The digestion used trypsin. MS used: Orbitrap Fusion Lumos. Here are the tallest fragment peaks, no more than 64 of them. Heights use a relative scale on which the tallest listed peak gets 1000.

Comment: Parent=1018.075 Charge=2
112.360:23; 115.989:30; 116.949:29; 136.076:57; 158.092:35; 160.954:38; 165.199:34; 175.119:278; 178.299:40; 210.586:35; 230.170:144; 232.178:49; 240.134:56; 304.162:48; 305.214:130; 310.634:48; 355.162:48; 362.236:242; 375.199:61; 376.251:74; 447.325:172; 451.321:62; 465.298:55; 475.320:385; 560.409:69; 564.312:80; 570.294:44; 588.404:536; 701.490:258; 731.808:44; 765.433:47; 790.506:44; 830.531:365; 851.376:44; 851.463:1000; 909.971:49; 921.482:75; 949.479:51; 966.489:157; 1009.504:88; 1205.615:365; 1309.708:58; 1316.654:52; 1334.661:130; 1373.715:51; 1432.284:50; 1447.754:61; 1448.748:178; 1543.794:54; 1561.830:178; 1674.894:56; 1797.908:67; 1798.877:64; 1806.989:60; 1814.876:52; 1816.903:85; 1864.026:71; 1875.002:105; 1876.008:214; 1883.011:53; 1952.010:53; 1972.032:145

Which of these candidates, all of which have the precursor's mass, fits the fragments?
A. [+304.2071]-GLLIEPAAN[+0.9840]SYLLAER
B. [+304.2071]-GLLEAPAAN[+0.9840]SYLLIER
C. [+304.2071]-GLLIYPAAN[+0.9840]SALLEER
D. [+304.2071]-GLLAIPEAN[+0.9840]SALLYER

[+304.2071]-GLLIEPAAN[+0.9840]SYLLAER, listed as A.

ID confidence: 0.99
Fragment matches: 175.119 is y1, 304.162 is y2, 375.199 is y3, 851.463 is y7, 966.489 is y8, 1205.615 is y11, 1334.661 is y12, 1447.754 is y13, 362.236 is b1, 475.320 is b2, 588.404 is b3, 701.490 is b4, 830.531 is b5, 158.092 is y1-NH3, 1316.654 is y12-H2O, 1543.794 is y14-NH3, 447.325 is a2, 560.409 is a3, 240.134 is PAA internal, 355.162 is PAAN[+0.9840] internal, 136.076 is immonium Y, 305.214 is tag ion